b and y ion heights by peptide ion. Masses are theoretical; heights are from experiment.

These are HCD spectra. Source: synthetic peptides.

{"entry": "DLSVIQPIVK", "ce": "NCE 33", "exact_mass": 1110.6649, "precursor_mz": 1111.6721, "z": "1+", "moz": [147.1128, 229.1183, 246.1812, 316.1503, 359.2653, 415.2187, 456.3181, 528.3028, 584.3766, 656.3614, 697.4607, 753.4141, 796.5291, 866.4982, 883.5612, 996.6452], "relInt": [30, 100, 190, 210, 40, 360, 999, 190, 90, 60, 80, 40, 30, 30, 20, 20], "ann": ["y1", "b2", "y2", "b3", "y3", "b4", "y4", "b5", "y5", "b6", "y6", "b7", "y7", "b8", "y8", "y9"]}

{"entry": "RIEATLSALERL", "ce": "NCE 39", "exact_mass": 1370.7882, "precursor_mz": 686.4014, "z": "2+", "moz": [132.1019, 270.1924, 288.2030, 386.2216, 399.2350, 417.2456, 421.7402, 470.2722, 530.3297, 571.3198, 601.3668, 608.3508, 620.8541, 684.4039, 688.3988, 771.4359, 801.4828, 842.4730, 902.5306, 955.5571, 973.5677, 1084.5997, 1102.6102, 1215.6943], "relInt": [200, 110, 609, 80, 470, 110, 40, 160, 100, 270, 90, 80, 430, 250, 300, 350, 150, 999, 200, 350, 440, 569, 789, 290], "ann": ["y1", "b2", "y2", "b7^2", "b3", "y3", "b8^2", "b4", "y4", "b5", "y5", "y11^2", "b11^2", "b6", "y6", "b7", "y7", "b8", "y8", "b9", "y9", "b10", "y10", "y11"]}

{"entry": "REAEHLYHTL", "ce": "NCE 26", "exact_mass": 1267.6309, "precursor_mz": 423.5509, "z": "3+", "moz": [132.1019, 233.1496, 286.1510, 312.1484, 357.1881, 368.6905, 370.2085, 392.2110, 450.2221, 486.2307, 518.7516, 533.2719, 569.2755, 623.2896, 646.3559, 736.3737, 783.4148, 899.4370], "relInt": [330, 490, 30, 909, 150, 300, 120, 80, 240, 999, 789, 170, 280, 410, 240, 240, 40, 699], "ann": ["y1", "y2", "b2", "b5^2", "b3", "b6^2", "y3", "y6^2", "b7^2", "b4", "b8^2", "y4", "b9^2", "b5", "y5", "b6", "y6", "b7"]}